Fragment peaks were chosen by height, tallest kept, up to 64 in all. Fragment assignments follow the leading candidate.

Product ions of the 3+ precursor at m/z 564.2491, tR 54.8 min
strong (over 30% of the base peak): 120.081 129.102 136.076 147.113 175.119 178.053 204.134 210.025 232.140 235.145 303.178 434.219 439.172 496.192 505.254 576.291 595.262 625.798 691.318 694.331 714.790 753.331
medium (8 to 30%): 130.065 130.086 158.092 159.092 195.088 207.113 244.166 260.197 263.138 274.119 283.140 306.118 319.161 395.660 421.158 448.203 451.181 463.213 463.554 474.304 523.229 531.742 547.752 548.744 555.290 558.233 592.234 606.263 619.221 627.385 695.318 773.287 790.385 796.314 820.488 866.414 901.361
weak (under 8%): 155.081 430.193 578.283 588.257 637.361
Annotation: none made
Possible peptides: unidentified
Neutral mass: 1689.725 Da

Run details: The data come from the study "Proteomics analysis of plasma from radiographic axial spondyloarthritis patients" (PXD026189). Organism: Homo sapiens. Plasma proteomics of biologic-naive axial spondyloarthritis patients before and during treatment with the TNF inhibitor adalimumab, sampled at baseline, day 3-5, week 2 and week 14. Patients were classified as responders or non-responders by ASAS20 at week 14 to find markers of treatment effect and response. Experimental condition: material: depleted plasma; time: baseline; treatment: none (pre-treatment); clinical group: axial spondyloarthritis, responder. Proteins were proteolysed with trypsin. For these measurements the instrument was Q Exactive HF.